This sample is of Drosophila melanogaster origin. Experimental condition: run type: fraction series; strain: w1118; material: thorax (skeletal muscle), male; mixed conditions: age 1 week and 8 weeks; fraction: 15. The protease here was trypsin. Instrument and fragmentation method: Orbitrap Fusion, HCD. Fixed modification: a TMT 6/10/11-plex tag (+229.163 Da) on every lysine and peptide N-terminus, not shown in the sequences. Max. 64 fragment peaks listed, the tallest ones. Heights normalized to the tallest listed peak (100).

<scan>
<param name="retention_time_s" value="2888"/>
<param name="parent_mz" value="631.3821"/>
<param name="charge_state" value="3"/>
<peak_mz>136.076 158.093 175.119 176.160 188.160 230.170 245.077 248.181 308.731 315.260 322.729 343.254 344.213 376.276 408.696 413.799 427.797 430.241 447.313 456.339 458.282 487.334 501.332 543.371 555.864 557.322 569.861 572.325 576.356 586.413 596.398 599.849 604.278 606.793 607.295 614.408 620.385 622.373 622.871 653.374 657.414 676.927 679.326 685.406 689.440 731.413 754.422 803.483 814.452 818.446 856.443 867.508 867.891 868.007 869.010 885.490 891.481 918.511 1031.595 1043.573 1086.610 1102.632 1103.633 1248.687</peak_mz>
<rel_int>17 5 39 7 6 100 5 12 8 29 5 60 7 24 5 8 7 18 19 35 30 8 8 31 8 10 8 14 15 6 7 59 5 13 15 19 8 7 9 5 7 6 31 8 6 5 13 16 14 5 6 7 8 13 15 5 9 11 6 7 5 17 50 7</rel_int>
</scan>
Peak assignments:
  175.119 y1 +R
  653.374 y5
  754.422 y6 +T
  891.481 y7 +H
  1248.687 y10 +PLF
  803.483 y11(2+) +K
  322.729 b2(2+) +GK
  427.797 b4(2+) +PL
  501.332 b5(2+) +F
  569.861 b6(2+) +H
  620.385 b7(2+) +T
  676.927 b8(2+) +L
  158.093 y1-NH3
  230.170 tag ion
Putative peptide: GKPLFHTLLHDR
Confidence: 90%
Modified residues: only the fixed ones
Chemical formula: C82[13C]8H144N22[15N]2O20
Theoretical neutral mass: 1891.1198 Da
Intensity explained: 24%
Bonds covered: 8 of 11
Protein: Stretchin-Mlck, isoform U (Strn-Mlck, A0A0B4KG35)
Location: 5782-5793
Order taken from the database: P3-L4, L9-D11